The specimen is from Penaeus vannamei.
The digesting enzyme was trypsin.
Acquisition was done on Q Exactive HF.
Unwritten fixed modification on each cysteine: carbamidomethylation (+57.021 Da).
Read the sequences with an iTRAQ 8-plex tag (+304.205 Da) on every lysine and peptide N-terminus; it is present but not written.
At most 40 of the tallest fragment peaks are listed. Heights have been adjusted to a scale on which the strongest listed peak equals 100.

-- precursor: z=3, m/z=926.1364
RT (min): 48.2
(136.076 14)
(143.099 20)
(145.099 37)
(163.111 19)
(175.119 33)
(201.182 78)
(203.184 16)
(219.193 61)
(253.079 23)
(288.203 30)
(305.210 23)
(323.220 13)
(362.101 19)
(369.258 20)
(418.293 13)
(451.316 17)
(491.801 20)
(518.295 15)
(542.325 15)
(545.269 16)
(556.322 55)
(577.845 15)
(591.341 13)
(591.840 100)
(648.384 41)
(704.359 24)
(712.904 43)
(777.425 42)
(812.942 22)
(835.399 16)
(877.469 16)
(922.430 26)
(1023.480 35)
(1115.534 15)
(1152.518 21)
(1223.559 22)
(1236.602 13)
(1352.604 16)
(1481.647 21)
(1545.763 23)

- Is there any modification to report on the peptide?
  No reportable modification.

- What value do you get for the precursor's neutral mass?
  (m/z − 1.00728) × 3 = 2775.387 Da.

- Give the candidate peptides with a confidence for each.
  - KMNEAIEEAETSMGETEIR: very high, 99%

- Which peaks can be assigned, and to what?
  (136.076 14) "?"
(143.099 20) "?"
(145.099 37) "?"
(163.111 19) "?"
(175.119 33) "y1"
(201.182 78) "?"
(203.184 16) "?"
(219.193 61) "?"
(253.079 23) "?"
(288.203 30) "y2"
(305.210 23) "?"
(323.220 13) "?"
(362.101 19) "?"
(369.258 20) "b1++"
(418.293 13) "?"
(451.316 17) "?"
(491.801 20) "b3++"
(518.295 15) "y4"
(542.325 15) "?"
(545.269 16) "?"
(556.322 55) "b4++"
(577.845 15) "?"
(591.341 13) "?"
(591.840 100) "b5++"
(648.384 41) "b6++"
(704.359 24) "y6"
(712.904 43) "b7++"
(777.425 42) "b8++"
(812.942 22) "b9++"
(835.399 16) "y7"
(877.469 16) "b10++"
(922.430 26) "y8"
(1023.480 35) "y9"
(1115.534 15) "?"
(1152.518 21) "y10"
(1223.559 22) "y11"
(1236.602 13) "b17-NH3++"
(1352.604 16) "y12"
(1481.647 21) "y13"
(1545.763 23) "?"

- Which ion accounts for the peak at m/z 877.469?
  Ion: b10++. m/z: 877.469. Corresponds to the first 10 residues (KMNEAIEEAE), charge 2+.

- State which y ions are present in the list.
  y1, y2, y4, y6, y7, y8, y9, y10, y11, y12 and y13.

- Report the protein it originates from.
  26S proteasome non-ATPase regulatory subunit 6 (C7M84_014362, A0A423STL8), residues 83 to 101.

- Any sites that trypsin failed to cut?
  Yes; the enzyme missed 1, after K1.